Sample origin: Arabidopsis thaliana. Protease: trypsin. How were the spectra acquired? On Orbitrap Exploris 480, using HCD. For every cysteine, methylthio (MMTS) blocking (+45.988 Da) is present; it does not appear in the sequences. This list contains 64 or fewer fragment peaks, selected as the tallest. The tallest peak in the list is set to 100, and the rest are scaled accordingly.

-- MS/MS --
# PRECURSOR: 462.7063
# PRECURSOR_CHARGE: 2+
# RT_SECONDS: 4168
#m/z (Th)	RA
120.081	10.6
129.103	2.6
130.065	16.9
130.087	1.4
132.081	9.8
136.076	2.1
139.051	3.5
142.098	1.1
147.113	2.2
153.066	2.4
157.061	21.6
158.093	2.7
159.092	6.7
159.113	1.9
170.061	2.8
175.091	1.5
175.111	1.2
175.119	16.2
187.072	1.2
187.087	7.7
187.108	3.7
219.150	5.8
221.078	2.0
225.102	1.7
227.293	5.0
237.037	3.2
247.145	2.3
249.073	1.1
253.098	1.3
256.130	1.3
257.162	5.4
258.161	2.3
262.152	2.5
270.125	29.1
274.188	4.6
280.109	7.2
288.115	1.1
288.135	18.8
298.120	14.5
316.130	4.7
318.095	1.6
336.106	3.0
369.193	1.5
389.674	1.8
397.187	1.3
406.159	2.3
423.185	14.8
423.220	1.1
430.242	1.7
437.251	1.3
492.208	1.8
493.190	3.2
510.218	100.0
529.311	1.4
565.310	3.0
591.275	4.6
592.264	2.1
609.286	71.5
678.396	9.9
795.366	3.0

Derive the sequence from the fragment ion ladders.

With m/z 462.7063 and charge 2+, the precursor has a neutral mass of 923.398 Da.

y ions read from the C-terminal end; the starting point is water plus a proton (19.018):
y1 175.119: +156.101 = R
y2 274.188: +99.069 = V
y3 423.185: +148.997 = C(+45.99)
y4 510.218: +87.033 = S
y5 609.286: +99.068 = V
y6 795.366: +186.080 = W
From the final y ion to the full peptide (MH+): 129.04 = E

Record: peptide EWVSCVR, matched; mass 923.399 Da, calculated.

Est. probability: 0.99
Fragment annotation: 158.093 -> y1-NH3, 159.092 -> immonium W, 159.113 -> int VS-CO, 175.119 -> y1, 187.108 -> int VS, 221.078 -> int CV-CO, 237.037 -> int SC, 249.073 -> int CV, 257.162 -> y2-NH3, 274.188 -> y2, 288.135 -> a2, 298.120 -> b2-H2O, 316.130 -> b2, 318.095 -> int VSC-H2O, 336.106 -> int VSC, 389.674 -> y6-NH3++, 397.187 -> b3-H2O, 406.159 -> y3-NH3, 423.185 -> y3, 492.208 -> y4-H2O, 493.190 -> y4-NH3, 510.218 -> y4, 591.275 -> y5-H2O, 592.264 -> y5-NH3, 609.286 -> y5, 795.366 -> y6